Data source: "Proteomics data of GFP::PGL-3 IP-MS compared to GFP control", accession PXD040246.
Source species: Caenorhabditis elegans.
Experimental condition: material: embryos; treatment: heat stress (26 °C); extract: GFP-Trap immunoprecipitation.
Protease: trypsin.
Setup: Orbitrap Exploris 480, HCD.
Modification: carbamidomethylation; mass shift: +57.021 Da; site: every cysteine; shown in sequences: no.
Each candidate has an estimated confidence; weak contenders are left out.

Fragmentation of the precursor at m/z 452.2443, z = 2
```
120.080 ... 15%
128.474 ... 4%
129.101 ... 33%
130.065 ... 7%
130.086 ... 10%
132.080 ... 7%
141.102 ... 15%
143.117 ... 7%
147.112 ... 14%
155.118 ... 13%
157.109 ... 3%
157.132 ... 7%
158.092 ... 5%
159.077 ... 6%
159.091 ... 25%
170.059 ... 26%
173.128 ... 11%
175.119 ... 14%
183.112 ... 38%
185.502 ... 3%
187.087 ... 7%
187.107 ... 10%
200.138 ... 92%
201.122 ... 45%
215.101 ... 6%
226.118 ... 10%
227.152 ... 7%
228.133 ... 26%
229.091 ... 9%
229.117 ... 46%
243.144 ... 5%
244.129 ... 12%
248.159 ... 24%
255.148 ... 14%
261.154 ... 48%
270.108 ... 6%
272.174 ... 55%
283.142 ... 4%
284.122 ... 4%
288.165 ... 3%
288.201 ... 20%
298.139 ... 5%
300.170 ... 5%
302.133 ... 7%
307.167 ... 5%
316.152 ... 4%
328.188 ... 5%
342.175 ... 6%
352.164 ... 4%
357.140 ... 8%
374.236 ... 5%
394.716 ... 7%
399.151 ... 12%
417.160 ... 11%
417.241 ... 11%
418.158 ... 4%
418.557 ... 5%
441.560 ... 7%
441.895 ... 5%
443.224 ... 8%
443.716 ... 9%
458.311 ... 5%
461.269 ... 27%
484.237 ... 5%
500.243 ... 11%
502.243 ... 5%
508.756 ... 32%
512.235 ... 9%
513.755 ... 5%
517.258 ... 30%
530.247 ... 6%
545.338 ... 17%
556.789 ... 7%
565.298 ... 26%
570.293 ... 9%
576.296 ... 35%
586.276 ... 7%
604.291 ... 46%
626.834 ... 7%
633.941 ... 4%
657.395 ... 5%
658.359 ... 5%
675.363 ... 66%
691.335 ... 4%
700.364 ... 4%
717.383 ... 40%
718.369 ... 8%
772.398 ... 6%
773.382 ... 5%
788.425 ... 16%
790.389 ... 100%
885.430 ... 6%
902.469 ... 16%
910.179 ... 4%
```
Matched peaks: y1-H2O = 129.101, y1-NH3 = 130.086, y1 = 147.112, a2 = 201.122, b2 = 229.117, y2-H2O = 243.144, y2-NH3 = 244.129, y2 = 261.154, internal-VDS-H2O = 284.122, internal-VDS = 302.133, b3 = 328.188, y3 = 374.236, internal-DVDS = 417.160, y4 = 461.269, b5-H2O = 512.235, b5 = 530.247, y5 = 576.296, y6 = 675.363, y7 = 790.389
Call: IDVDSINK (0.99)
Precursor mass error: +3.5 ppm
Share of listed intensity explained: 34%
Cleavages seen: 7 of 7
Source protein: Death-associated protein kinase dapk-1 (dapk-1, O44997)
Position in protein: 450-457
Taxon: Caenorhabditis elegans
Observed mass: 902.474 Da